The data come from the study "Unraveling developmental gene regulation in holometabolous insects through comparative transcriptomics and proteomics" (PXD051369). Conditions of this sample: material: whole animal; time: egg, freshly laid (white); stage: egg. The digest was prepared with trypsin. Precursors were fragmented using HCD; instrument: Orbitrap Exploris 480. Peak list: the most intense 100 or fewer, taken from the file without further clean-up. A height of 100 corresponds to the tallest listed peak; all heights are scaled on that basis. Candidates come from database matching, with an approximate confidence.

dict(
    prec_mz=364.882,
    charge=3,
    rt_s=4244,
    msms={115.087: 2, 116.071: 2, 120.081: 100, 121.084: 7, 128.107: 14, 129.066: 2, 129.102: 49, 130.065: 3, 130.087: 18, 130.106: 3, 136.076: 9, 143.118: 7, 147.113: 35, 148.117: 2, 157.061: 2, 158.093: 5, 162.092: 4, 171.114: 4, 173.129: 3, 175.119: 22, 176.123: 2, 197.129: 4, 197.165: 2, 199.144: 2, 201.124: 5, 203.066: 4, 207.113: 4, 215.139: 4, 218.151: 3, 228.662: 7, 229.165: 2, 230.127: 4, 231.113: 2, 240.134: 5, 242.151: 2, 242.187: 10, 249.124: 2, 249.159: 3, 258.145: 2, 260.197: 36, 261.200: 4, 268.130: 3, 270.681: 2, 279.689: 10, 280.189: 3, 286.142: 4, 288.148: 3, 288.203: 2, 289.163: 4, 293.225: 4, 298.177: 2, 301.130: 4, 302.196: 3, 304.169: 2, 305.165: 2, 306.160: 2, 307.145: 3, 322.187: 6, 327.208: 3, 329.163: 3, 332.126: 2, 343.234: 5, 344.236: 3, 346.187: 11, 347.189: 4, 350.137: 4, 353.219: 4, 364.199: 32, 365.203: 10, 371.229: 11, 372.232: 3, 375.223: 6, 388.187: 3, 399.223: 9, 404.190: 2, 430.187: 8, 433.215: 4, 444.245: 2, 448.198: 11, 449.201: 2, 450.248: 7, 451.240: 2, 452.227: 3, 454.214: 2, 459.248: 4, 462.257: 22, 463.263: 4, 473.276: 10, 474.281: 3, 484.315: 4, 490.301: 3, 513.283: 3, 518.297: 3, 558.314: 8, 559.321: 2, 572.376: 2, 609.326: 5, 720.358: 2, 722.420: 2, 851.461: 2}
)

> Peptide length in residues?
9 amino acid residues.

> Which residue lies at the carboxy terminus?
Lysine, written K.

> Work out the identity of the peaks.
- 120.081: F immonium
- 121.084: F immonium iso1
- 129.102: y1-H2O
- 130.087: y1-NH3
- 130.106: y1-H2O iso1
- 147.113: y1
- 148.117: y1 iso1
- 203.066: internal SD
- 240.134: internal KE-H2O
- 242.187: b2
- 258.145: internal KE
- 260.197: y2
- 261.200: y2 iso1
- 305.165: y5 2+
- 332.126: internal FSD-H2O
- 343.234: a3
- 350.137: internal FSD
- 353.219: b3-H2O
- 371.229: b3
- 372.232: b3 iso1
- 375.223: y3
- 444.245: y4-H2O
- 462.257: y4
- 463.263: y4 iso1
- 484.315: b4
- 518.297: internal KELF
- 609.326: y5
- 851.461: y7

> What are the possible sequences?
LKELFSDLK (0.99)